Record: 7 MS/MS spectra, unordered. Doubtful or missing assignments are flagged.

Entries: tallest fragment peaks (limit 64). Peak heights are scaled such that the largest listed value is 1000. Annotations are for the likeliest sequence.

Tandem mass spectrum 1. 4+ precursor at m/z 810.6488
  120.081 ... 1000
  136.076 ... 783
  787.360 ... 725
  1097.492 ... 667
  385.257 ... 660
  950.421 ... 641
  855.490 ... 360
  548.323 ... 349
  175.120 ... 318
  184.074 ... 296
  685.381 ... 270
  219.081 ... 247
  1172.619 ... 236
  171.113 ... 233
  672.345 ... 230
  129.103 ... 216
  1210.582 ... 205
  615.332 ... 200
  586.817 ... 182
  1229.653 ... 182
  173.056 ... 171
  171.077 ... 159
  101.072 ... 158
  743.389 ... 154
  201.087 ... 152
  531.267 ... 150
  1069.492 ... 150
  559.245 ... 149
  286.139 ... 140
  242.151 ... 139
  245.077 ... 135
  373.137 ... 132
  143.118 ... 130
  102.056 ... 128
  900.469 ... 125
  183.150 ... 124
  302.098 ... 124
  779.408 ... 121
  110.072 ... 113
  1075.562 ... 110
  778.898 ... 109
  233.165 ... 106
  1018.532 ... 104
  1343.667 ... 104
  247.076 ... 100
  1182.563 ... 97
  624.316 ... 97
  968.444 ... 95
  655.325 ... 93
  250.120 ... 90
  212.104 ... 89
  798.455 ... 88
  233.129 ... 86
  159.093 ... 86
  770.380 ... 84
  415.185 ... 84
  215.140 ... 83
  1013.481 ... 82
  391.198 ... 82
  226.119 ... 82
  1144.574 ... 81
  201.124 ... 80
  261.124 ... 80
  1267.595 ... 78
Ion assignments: 175.120 [y1 +R] | 385.257 [y3 +PI] | 548.323 [y4 +Y] | 685.381 [y5 +H] | 798.455 [y6 +L] | 855.490 [y7 +G] | 1018.532 [y8 +Y] | 1075.562 [y9 +G] | 1172.619 [y10 +P] | 586.817 [y10^2] | 1229.653 [y11 +G] | 615.332 [y11^2] | 1343.667 [y12 +N] | 672.345 [y12^2] | 743.389 [y14^2 +AA] | 778.898 [y15^2 +A] | 1144.574 [y22^2] | 559.245 [b5] | 787.360 [b7 +LD] | 950.421 [b8 +Y] | 1097.492 [b9 +F] | 1210.582 [b10 +I] | 1267.595 [b11 +G] | 770.380 [y15-17^2] | 1069.492 [a9] | 143.118 [int IG-28] | 171.113 [int IG] | 173.056 [int GD] | 201.087 [int EA] | 212.104 [int GPG] | 233.129 [int YP-28] | 242.151 [int AVA] | 245.077 [int ED] | 261.124 [int YP] | 286.139 [int IGD] | 302.098 [int GDE] | 373.137 [int GDEA] | 391.198 [int GYGL] | 415.185 [int IGDE] | 102.056 [imm(E)] | 110.072 [imm(H)] | 120.081 [imm(F)] | 136.076 [imm(Y)]
Peptide: RGTEDLDYFIGDEAVAAANGPGYGLHYPIR with an M+2 precursor - 0.99
Calculated mass: 3236.5527 Da
Source protein: Actin-related protein 3 (arp-3, P78712)

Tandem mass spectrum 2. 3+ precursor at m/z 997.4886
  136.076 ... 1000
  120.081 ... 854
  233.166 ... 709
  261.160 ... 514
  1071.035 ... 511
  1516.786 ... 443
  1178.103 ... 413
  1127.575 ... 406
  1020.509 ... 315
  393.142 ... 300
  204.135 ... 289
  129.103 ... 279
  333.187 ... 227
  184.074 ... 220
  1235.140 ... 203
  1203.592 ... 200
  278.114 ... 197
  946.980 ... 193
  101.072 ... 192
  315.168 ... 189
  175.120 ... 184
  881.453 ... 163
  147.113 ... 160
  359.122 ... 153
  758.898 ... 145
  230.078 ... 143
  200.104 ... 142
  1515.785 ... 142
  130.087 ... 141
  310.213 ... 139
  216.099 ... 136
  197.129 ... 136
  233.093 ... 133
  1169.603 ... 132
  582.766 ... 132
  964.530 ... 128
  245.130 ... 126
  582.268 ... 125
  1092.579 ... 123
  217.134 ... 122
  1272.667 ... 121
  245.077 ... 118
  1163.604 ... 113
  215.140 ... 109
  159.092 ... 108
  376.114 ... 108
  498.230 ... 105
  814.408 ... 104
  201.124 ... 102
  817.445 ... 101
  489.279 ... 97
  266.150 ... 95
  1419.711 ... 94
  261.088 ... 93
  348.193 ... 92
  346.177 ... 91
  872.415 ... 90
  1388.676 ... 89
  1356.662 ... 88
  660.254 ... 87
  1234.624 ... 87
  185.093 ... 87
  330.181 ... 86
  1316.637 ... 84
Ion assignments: 175.120 [y1 +R] | 333.187 [y3 +AS] | 1163.604 [y10] | 881.453 [y16^2] | 946.980 [y17^2 +M] | 1020.509 [y18^2 +F] | 1071.035 [y19^2 +T] | 1127.575 [y20^2 +L] | 1178.103 [y21^2 +T] | 1234.624 [y22^2 +L] | 1356.662 [y24^2 +DE] | 278.114 [b2 +YN] | 393.142 [b3 +D] | 1203.592 [y11-17] | 1169.603 [y21-17^2] | 261.088 [b2-17] | 376.114 [b3-17] | 197.129 [int LT-18] | 215.140 [int LT] | 230.078 [int ND] | 245.077 [int DE] | 359.122 [int NDE] | 120.081 [imm(F)] | 136.076 [imm(Y)]
Peptide: YNDELTLTFMSNNLIGGFNNRLEASR with an M+1 precursor - 0.90
Calculated mass: 2988.4400 Da
Source protein: Elongation factor 1-gamma (NCU03826, Q7S7R7)

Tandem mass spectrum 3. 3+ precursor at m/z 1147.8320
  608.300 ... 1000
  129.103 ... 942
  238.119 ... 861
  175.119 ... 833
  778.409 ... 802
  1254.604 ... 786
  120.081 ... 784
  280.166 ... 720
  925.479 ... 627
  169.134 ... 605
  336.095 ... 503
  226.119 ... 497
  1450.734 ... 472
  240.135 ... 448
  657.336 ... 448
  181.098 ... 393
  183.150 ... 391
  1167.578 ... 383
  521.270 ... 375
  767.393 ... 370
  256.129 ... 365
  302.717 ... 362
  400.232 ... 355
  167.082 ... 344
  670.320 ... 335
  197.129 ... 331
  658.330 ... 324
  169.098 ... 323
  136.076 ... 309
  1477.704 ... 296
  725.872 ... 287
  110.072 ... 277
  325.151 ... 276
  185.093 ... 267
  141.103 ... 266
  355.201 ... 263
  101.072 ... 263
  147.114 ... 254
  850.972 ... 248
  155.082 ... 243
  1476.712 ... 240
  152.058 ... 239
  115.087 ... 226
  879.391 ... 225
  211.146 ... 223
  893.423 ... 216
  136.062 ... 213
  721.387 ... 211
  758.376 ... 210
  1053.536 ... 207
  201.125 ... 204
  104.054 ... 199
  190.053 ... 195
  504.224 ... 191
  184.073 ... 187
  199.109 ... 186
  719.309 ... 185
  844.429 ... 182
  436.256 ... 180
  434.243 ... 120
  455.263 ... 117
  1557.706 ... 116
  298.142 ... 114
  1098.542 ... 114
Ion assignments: 175.119 [y1 +R] | 521.270 [y5] | 608.300 [y6 +S] | 721.387 [y7 +I] | 778.409 [y8 +G] | 925.479 [y9 +F] | 1053.536 [y10 +Q] | 1167.578 [y11 +N] | 1254.604 [y12 +S] | 1450.734 [y14 +PV] | 725.872 [y14^2] | 893.423 [y17^2 +PGT[Phospho]] | 719.309 [b12^2] | 767.393 [y15-98^2] | 844.429 [y17-98^2] | 670.320 [b12-98^2] | 1557.706 [b14-98] | 336.095 [int PGT[Phospho]] | 101.072 [imm(Q)] | 104.054 [imm(M)] | 110.072 [imm(H)] | 120.081 [imm(F)]
Peptide: KLSVS[Phospho]HNDDVFDMSPGT[Phospho]PVSNQFGISGSTTR with an M+1 precursor - 0.45; or KLS[Phospho]VSHNDDVFDMSPGT[Phospho]PVSNQFGISGSTTR with an M+1 precursor - 0.40
Source protein: MIT domain-containing protein (NCU05926, Q7S0P7)

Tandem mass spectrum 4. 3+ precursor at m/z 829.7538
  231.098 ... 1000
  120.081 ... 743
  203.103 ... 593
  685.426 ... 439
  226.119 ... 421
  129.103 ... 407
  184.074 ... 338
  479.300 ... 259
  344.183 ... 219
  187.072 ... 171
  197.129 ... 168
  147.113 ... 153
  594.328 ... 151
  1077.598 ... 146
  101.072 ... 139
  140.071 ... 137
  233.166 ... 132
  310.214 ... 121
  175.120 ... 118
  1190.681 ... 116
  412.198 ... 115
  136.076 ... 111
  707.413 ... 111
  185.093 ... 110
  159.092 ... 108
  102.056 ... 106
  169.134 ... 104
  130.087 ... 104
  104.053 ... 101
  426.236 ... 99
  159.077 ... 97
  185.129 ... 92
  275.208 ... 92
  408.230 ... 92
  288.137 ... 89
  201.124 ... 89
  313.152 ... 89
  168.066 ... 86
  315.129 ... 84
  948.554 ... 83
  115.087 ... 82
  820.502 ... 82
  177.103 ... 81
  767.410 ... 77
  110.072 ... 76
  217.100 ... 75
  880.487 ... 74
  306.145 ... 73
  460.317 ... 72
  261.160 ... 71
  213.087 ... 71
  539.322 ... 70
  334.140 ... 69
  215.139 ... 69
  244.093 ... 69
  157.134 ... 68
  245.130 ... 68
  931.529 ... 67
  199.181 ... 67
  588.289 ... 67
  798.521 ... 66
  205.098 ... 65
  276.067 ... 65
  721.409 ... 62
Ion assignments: 147.113 [y1 +K] | 275.208 [y2 +K] | 479.300 [y4 +GF] | 594.328 [y5 +D] | 707.413 [y6 +L] | 820.502 [y7 +L] | 948.554 [y8 +Q] | 1077.598 [y9 +E] | 1190.681 [y10 +L] | 231.098 [b2 +TE] | 344.183 [b3 +L] | 129.103 [y1-18] | 130.087 [y1-17] | 931.529 [y8-17] | 213.087 [b2-18] | 203.103 [a2] | 159.077 [int SA] | 177.103 [int FG-28] | 187.072 [int GE] | 205.098 [int FG] | 233.166 [int LF-28] | 244.093 [int GEG] | 261.160 [int LF] | 288.137 [int FSA-18] | 306.145 [int FSA] | 315.129 [int GEQ] | 334.140 [int FGE] | 101.072 [imm(Q)] | 102.056 [imm(E)] | 120.081 [imm(F)]
Peptide: TELFSAFGEGEQLEQLLDGFKK with an M+1 precursor - 0.98
Calculated mass: 2485.2377 Da
Source protein: Short chain dehydrogenase (NCU02335, V5IKM1)

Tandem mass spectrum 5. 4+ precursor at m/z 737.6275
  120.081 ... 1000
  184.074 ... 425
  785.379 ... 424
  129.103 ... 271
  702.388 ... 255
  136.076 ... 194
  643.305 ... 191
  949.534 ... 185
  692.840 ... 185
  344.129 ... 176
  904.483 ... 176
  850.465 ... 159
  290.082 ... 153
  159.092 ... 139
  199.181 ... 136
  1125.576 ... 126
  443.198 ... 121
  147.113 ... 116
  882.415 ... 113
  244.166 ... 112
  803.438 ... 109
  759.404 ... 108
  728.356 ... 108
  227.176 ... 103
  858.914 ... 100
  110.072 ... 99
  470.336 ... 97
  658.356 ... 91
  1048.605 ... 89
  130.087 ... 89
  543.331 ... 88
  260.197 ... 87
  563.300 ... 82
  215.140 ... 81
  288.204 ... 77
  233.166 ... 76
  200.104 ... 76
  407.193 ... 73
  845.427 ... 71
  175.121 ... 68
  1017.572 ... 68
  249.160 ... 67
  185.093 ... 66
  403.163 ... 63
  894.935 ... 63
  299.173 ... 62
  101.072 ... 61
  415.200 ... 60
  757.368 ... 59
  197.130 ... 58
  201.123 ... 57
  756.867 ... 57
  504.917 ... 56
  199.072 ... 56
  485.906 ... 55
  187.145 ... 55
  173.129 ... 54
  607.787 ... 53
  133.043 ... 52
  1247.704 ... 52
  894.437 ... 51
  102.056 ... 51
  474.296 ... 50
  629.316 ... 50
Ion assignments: 147.113 [y1 +K] | 260.197 [y2 +I] | 474.296 [y4 +DV] | 702.388 [y6 +PM] | 803.438 [y7 +T] | 904.483 [y8 +T] | 1017.572 [y9 +L] | 407.193 [b3 +KYD] | 607.787 [b11^2] | 643.305 [b12^2 +A] | 692.840 [b13^2 +V] | 728.356 [b14^2 +A] | 485.906 [b14^3] | 756.867 [b15^2 +G] | 504.917 [b15^3] | 785.379 [b16^2 +G] | 858.914 [b17^2 +F] | 894.437 [b18^2 +A] | 129.103 [y1-18] | 130.087 [y1-17] | 187.145 [int LT-28] | 197.130 [int LT-18] | 200.104 [int AGA] | 215.140 [int LT] | 299.173 [int AGAV] | 344.129 [int PMD] | 443.198 [int PMDV] | 110.072 [imm(H)] | 120.081 [imm(F)] | 133.043 [imm(C(cam))] | 136.076 [imm(Y)] | 757.368 [b15^2 isotope] | 894.935 [b18^2 isotope]
Peptide: KYDPATHC[Carbamidomethyl]LAGAVAGGFAAALTTPMDVIK with an M+1 precursor - 0.99
Calculated mass: 2945.4779 Da
Source protein: Mitoferrin-1 (NCU02423, Q7S4D6)

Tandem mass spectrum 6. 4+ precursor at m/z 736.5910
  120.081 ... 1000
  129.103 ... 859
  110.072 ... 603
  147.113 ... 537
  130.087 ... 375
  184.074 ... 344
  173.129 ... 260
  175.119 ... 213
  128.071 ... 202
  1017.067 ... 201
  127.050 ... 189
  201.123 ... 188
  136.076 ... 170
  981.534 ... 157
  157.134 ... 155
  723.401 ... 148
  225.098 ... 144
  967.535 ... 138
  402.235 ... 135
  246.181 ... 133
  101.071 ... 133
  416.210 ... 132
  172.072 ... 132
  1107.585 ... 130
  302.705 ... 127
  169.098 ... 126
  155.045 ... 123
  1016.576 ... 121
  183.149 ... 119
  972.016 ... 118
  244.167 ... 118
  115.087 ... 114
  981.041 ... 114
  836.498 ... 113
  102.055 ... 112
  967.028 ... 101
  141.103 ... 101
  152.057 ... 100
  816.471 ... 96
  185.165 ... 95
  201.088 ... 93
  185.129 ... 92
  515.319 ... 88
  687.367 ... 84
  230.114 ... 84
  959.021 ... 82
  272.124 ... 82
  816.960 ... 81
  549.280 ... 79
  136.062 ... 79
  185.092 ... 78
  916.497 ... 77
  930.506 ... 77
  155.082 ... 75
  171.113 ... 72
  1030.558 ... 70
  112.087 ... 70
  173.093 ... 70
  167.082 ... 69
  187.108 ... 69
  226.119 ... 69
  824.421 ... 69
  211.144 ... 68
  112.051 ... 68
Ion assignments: 147.113 [y1 +K] | 402.235 [y4 +PGT] | 515.319 [y5 +L] | 687.367 [y7 +GD] | 824.421 [y8 +H] | 129.103 [y1-18] | 130.087 [y1-17] | 169.098 [b2-98] | 102.055 [imm(E)] | 110.072 [imm(H)]
Peptide: S[Phospho]VKEHHS[Phospho]TVGAIAEAVAEAAHGDLPGTK with an M+1 precursor - 0.30; or S[Phospho]VKEHHST[Phospho]VGAIAEAVAEAAHGDLPGTK with an M+1 precursor - 0.25; or SVKEHHS[Phospho]T[Phospho]VGAIAEAVAEAAHGDLPGTK with an M+1 precursor - 0.10

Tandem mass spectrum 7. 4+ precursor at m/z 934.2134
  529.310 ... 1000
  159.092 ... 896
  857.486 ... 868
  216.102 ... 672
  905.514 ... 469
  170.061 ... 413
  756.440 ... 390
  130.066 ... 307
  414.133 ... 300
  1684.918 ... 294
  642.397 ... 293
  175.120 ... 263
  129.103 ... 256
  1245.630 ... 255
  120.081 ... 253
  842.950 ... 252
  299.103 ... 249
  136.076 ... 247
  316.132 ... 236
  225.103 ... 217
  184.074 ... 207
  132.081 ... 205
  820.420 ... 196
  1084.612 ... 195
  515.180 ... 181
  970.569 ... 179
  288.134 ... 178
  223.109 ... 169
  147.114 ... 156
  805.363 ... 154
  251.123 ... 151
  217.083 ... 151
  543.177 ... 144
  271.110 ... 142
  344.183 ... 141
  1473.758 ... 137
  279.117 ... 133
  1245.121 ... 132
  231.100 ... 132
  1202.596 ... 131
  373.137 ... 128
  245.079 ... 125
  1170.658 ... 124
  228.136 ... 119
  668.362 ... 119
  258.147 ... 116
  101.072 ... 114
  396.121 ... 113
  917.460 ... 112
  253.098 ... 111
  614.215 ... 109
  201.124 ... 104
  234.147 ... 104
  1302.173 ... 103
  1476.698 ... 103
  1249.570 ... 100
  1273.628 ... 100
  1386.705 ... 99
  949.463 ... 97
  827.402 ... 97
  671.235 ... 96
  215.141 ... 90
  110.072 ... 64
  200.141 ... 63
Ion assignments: 175.120 [y1 +R] | 529.310 [y5] | 642.397 [y6 +L] | 756.440 [y7 +N] | 857.486 [y8 +T] | 970.569 [y9 +I] | 1084.612 [y10 +N] | 1684.918 [y16] | 842.950 [y16^2] | 1245.630 [y23^2] | 1302.173 [y24^2 +I] | 1473.758 [y27^2 +TEL] | 316.132 [b2 +WE] | 288.134 [a2] | 200.141 [int NI-28] | 201.124 [int VT] | 215.141 [int IT] | 217.083 [int SE] | 228.136 [int NI] | 231.100 [int TE] | 245.079 [int ED] | 258.147 [int GVT] | 344.183 [int TEL] | 373.137 [int DEAG] | 110.072 [imm(H)] | 136.076 [imm(Y)] | 159.092 [imm(W)]
Peptide: WEDEAGVTELISEQ[Deamidated]VSHHPPATAYNITNLPTGVR with an M+1 precursor - 0.65; or WEDEAGVTELISEQVSHHPPATAYNITNLPTGVR with an M+2 precursor - 0.25
Source protein: Oxysterol binding protein (NCU08578, Q7S021)

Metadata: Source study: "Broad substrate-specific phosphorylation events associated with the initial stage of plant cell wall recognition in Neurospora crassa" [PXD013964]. This sample is of Neurospora crassa origin. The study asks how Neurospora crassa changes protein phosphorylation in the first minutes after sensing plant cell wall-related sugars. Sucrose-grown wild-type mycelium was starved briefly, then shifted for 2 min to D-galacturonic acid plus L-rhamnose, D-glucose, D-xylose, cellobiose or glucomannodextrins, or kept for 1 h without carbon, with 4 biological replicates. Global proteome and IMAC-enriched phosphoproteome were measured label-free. Proteolysis was carried out with trypsin. The instrument used was Q Exactive.